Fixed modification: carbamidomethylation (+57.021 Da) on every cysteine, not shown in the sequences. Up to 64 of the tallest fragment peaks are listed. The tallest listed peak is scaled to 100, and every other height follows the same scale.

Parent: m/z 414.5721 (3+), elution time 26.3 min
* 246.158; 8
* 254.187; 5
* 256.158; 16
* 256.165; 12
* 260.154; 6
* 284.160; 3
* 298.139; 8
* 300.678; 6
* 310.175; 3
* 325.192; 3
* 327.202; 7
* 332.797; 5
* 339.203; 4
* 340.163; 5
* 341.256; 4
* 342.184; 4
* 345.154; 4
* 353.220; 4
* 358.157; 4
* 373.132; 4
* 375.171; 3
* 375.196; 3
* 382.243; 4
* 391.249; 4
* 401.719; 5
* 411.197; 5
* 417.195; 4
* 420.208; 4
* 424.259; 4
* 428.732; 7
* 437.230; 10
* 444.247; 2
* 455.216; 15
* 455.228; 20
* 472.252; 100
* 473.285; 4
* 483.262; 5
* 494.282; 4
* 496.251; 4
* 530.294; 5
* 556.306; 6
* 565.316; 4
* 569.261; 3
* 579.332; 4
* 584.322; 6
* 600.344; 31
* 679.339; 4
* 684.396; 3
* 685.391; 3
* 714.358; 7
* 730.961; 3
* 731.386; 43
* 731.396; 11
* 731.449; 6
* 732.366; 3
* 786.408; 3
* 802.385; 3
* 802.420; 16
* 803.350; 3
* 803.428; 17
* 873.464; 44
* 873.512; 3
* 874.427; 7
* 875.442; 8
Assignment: LAALAAMKPEAR, confident
Modifications: none
Calculated mass: 1240.6962 Da
Error: -1.4 ppm
Share of listed intensity explained: 58%
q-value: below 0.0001
Neutral mass: 1240.694 Da
Peaks accounted for: y2+ (246.158) | b3+ (256.165) | int. PEA (298.139) | y5++ (300.678) | int. AALA (327.202) | y3+ (375.196) | y7++ (401.719) | y8++ (437.230) | y4-NH3+ (455.228) | y4+ (472.252) | y11-NH3++ (556.306) | y5+ (600.344) | y6-NH3+ (714.358) | y6+ (731.386) | y7+ (802.420) | y8+ (873.464)

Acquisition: The sample derives from Caulobacter vibrioides NA1000. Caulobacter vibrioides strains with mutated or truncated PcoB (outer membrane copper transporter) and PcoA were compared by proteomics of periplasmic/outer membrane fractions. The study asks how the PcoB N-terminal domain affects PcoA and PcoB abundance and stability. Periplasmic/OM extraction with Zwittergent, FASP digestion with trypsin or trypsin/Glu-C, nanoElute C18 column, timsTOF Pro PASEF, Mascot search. The sample: strain: NA1000; medium: PYE. For digestion, trypsin was used. Spectra were acquired on timsTOF Pro.